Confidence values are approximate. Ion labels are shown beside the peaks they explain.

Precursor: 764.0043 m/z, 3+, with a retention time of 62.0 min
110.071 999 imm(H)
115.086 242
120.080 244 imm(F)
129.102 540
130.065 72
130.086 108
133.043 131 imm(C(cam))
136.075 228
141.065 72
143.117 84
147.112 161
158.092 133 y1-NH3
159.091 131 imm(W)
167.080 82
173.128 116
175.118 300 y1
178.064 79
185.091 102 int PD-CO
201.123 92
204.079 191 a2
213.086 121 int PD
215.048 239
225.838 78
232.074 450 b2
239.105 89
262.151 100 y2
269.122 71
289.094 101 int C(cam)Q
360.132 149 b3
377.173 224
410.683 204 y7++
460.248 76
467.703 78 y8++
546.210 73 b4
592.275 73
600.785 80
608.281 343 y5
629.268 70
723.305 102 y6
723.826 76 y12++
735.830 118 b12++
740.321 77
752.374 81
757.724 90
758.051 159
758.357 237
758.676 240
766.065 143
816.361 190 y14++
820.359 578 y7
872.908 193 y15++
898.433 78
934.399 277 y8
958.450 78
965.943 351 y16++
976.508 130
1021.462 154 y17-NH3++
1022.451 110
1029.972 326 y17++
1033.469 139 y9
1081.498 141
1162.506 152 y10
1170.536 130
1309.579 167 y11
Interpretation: AC(cam)QWLNAHFEVNPDC(cam)SVSR (confident, 99%)
PTMs: carbamidomethylation on C2 and carbamidomethylation on C15 | Theoretical neutral mass: 2289.0055 Da | Mass error: -6.3 ppm | Share of listed intensity explained: 59% | Species: Homo sapiens | Precursor neutral mass: 2288.991 Da | Termini: one end was not made by the enzyme | Stretches of unproven order: A1-C2, N6-A7, C15-V17

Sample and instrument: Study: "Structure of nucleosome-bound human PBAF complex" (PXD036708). This sample is of Homo sapiens origin. Sample details: strain: Expi293F; material: purified recombinant PBAF complex bound to acetylated nucleosome; treatment: DSS cross-linking with ADP-BeF3. Cleaved with trypsin. Fragmentation was carried out by HCD, with Q Exactive as the instrument.